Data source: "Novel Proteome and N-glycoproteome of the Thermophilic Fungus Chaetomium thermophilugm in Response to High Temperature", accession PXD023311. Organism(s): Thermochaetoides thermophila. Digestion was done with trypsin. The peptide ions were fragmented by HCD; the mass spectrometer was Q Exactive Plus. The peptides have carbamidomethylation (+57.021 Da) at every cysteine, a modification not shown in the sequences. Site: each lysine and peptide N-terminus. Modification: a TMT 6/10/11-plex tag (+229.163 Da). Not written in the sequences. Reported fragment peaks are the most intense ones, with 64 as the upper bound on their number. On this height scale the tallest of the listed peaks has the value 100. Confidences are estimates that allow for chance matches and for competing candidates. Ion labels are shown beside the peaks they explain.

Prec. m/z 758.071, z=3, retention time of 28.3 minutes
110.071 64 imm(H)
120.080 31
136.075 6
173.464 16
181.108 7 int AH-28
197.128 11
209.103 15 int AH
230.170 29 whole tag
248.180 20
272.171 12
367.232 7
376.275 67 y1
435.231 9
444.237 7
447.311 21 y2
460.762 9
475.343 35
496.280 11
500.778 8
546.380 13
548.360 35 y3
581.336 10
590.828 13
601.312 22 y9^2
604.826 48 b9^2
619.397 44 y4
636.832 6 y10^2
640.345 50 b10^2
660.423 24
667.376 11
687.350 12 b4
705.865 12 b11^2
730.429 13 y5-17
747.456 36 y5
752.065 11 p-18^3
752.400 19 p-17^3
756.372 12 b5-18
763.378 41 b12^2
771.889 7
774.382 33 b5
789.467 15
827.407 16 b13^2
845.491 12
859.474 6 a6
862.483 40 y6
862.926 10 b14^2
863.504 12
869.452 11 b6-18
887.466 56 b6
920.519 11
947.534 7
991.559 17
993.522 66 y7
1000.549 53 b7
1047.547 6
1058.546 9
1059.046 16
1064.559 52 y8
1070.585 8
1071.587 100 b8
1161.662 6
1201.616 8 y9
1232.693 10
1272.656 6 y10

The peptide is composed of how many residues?
Peptide length = 17 residues.

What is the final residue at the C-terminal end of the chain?
Lysine, written K.

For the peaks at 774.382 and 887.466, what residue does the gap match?
Gap of 113.084 observed, consistent with residue mass 113.084 for leucine or isoleucine (L/I).

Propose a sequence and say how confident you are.
EQAESILAHAMDQATAK (prob. 99%)